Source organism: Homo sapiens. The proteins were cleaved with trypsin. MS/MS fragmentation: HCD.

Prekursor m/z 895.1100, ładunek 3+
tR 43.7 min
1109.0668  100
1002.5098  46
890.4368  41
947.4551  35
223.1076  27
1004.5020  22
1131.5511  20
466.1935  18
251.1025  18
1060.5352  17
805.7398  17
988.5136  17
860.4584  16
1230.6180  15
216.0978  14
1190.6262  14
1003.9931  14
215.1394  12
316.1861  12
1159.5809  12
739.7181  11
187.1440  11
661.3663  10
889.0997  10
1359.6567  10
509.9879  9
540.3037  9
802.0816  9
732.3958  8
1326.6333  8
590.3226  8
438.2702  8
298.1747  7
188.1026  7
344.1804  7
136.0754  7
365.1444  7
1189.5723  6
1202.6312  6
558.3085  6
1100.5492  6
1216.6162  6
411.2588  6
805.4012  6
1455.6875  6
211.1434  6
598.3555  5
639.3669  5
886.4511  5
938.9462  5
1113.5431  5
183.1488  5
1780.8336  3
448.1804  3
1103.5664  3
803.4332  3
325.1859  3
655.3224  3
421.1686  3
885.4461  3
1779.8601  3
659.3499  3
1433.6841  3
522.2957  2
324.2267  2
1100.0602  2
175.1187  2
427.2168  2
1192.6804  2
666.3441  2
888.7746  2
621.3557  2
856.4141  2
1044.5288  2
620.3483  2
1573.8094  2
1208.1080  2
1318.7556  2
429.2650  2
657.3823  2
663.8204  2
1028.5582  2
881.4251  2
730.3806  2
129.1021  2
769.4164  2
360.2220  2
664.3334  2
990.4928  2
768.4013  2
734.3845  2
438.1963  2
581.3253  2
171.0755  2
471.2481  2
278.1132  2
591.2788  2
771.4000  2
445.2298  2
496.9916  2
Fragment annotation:
175.12 y(1) +R
590.32 y(6)
661.37 y(7) +A
732.40 y(8) +A
803.43 y(9) +A
860.46 y(10) +G
1060.54 y(12) +AE
1189.57 y(13) +E
1326.63 y(14) +H
663.82 y(14)++
1455.69 y(15) +E
1779.86 y(18) +PVQ
890.44 y(18)++
947.46 y(19)++ +N
1003.99 y(20)++ +L
1109.07 y(22)++ +PL
1159.58 y(23)++ +T
1216.62 y(24)++ +N
251.10 b(2) +SY
365.14 b(3) +N
466.19 b(4) +T
655.32 y(14)-NH3++
881.43 y(18)-H2O++
938.95 y(19)-NH3++
1100.06 y(22)-H2O++
1100.55 y(22)-NH3++
1208.11 y(24)-NH3++
448.18 b(4)-H2O
771.40 b(7)-H2O
885.45 b(8)-H2O
223.11 a(2)
438.20 a(4)
888.77 parent-H2O+++
889.10 parent-NH3+++
183.15 int(PL-CO)
188.10 int(NT-CO)
211.14 int(PL)
216.10 int(NT)
278.11 int(YN)
324.23 int(PLL)
325.19 int(LNP)
438.27 int(PLLN)
136.08 immonium Y
886.45 b(8)-H2O isotope
1004.50 y(20)++ isotope
Likeliest peptide: SYNTPLLNPVQEHEAEGAAAGGTSIR selected as M+1, probability 0.90
Modifications: none
Calculated mass: 2681.3045 Da
Share of listed intensity explained: 59%
Bond coverage: 16 of 25
Source protein: Proline-rich protein 5 (PRR5, P85299)
Organism: Homo sapiens
Order not shown by the fragments: S1-Y2, P5-L6, P9-Q11, A15-E16, G21-I25